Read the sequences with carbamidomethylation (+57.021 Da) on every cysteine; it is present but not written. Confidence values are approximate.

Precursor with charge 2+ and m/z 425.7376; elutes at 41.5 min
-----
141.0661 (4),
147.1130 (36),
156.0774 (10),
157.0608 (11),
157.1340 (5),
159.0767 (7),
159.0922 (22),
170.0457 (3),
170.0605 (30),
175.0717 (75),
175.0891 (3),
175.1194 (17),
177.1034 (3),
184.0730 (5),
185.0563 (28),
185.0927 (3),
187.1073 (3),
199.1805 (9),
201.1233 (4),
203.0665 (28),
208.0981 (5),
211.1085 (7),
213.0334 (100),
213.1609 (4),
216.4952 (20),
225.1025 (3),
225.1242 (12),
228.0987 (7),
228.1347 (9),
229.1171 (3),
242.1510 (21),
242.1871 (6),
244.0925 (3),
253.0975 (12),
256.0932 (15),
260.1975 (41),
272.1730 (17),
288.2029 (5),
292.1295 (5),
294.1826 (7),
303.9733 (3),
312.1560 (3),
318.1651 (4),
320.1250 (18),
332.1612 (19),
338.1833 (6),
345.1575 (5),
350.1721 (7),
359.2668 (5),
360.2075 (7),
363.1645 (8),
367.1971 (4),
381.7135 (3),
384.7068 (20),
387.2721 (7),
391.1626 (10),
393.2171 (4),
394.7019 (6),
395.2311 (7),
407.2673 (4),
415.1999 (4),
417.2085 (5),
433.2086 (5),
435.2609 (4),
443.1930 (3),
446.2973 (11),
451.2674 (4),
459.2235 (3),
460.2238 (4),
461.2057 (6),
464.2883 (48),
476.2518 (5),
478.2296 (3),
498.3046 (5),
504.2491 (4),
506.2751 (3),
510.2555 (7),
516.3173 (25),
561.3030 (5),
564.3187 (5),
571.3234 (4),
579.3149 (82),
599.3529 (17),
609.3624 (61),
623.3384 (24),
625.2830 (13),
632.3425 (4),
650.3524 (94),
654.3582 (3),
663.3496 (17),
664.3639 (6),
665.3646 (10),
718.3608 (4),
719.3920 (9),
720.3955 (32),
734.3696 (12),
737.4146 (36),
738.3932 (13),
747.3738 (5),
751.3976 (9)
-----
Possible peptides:
- VQIDTFK	0.90
Mods: none
Elemental formula: C39H63N9O12
Monoisotopic mass: 849.4596 Da
Precursor mass error: +1.2 ppm
Share of listed intensity explained: 9%
Observed mass: 849.461 Da
Peak annotations: 147.1130: y1, 211.1085: b2-NH3, 228.1347: b2, 294.1826: y2, 367.1971: y6-H2O²⁺, 395.2311: y3, 510.2555: y4, 623.3384: y5, 734.3696: y6-NH3, 751.3976: y6
Looks chimeric with: DSADGFLK (2+), giving 203.0665: b2, 260.1975: y2, 407.2673: y3, 464.2883: y4, 579.3149: y5, 650.3524: y6

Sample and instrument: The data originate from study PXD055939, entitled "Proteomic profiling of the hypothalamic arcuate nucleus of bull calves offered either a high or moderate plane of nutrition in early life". Taxon: Bos taurus. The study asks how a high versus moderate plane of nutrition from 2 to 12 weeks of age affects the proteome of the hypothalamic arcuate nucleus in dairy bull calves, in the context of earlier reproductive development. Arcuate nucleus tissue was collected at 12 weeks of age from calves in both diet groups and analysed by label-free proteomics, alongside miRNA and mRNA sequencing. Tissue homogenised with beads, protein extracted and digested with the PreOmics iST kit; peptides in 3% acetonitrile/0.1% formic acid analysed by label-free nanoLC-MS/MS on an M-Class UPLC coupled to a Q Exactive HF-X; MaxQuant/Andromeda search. Sample details: material: hypothalamic arcuate nucleus. Protein cleavage by trypsin. How were the ions fragmented? By HCD.